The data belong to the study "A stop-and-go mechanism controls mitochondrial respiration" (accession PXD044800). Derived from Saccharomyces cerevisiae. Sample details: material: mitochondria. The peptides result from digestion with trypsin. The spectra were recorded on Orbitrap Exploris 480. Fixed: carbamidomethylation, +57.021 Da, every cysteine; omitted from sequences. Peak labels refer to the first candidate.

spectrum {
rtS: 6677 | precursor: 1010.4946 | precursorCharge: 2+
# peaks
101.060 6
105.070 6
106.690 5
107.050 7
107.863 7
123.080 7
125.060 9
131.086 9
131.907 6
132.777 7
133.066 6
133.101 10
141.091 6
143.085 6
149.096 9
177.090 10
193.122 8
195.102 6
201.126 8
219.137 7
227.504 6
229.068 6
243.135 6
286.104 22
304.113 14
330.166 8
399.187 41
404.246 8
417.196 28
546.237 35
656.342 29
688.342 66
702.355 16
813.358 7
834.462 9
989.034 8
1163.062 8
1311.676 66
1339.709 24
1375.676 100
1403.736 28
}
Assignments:
243.135 → internal IE
286.104 → b3-H2O
304.113 → b3
330.166 → internal SIE
399.187 → b4-H2O
404.246 → y4
417.196 → b4
546.237 → b5
656.342 → y13-CH4SO++
688.342 → y13++
834.462 → y8
1311.676 → y13-CH4SO
1375.676 → y13
Best candidate: [+27.9949]-STSIEVPPM[+15.9949]AESLTEGSLK
Confidence: 40%
Alternative assignments: something unlisted (confidence 60%)